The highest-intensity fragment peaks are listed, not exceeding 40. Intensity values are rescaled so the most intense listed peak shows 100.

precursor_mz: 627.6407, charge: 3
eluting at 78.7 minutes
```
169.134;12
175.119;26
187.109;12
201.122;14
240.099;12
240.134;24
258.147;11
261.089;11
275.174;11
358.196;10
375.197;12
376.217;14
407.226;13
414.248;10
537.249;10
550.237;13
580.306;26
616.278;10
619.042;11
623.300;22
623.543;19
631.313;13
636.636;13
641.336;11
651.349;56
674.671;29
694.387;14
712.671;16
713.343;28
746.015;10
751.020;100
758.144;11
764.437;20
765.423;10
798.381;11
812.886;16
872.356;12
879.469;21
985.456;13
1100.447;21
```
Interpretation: QQMEEKDLDIAGFTQK
Confidence: 0.90
PTMs: none
Monoisotopic mass: 1879.8986 Da
Intensity explained: 32%
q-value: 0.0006
Source protein: Unconventional myosin-XVIIIa (Myo18a, Q9JMH9)
Species: Mus musculus
Order not shown by the fragments: M3-L8, G12-F13, Q15-K16
Peak labels: 275.174 y2, 376.217 y3, 580.306 y5, 651.349 y6, 764.437 y7, 879.469 y8, 812.886 y14 2+, 258.147 y2-NH3, 240.099 b2-NH3, 872.356 b7-NH3, 1100.447 b9-NH3, 550.237 b9-H2O 2+

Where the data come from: Origin (species): Mus musculus. Proteolysis: trypsin. Spectra from Orbitrap Exploris 480, fragmentation method HCD.